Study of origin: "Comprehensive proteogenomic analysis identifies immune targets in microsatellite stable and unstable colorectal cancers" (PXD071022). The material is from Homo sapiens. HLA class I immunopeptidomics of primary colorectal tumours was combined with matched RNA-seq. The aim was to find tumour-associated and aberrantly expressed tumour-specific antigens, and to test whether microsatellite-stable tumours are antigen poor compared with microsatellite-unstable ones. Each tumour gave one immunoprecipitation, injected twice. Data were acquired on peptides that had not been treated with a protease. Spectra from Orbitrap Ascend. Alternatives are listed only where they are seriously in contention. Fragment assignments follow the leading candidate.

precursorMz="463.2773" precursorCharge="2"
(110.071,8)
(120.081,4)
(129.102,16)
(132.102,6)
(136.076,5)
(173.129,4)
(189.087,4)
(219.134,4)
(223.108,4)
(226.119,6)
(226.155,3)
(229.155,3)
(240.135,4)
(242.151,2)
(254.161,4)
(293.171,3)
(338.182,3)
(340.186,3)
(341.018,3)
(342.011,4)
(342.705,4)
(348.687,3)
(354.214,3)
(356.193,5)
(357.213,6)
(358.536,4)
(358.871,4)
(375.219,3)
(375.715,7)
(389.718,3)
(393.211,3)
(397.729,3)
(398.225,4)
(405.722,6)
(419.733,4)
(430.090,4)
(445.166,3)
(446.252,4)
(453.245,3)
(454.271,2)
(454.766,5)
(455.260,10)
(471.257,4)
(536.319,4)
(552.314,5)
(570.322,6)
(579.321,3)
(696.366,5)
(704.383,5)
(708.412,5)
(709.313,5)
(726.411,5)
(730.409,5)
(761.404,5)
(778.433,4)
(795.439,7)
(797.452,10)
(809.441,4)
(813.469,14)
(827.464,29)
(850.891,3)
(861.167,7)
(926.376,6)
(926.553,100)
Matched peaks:
y1+ +L: 132.10
y2+ +S: 219.13
y3+ +H: 356.19
y4+ +V: 455.26
y7+ +ISA: 726.41
y8+ +A: 797.45
b7++: 354.21
b8++ +S: 397.73
y3-H2O+: 338.18
y7-H2O+: 708.41
p-H2O++: 454.27
p-NH3++: 454.77
H immonium: 110.07
Potential peptides:
#1 KAISAVHSL | 90%
#2 KAVSAIHSL | 5%
The fragments do not clearly separate these candidates.
Modified residues: none
Calculated mass: 924.5393 Da
Error: +0.8 ppm
Matched intensity: 16%
Backbone bonds with an ion: 6 of 8
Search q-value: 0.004
Source protein: Dedicator of cytokinesis protein 6 (DOCK6, Q96HP0)
Position in protein: 1134-1142
Measured neutral mass: 924.540 Da
Order taken from the database: I3-A5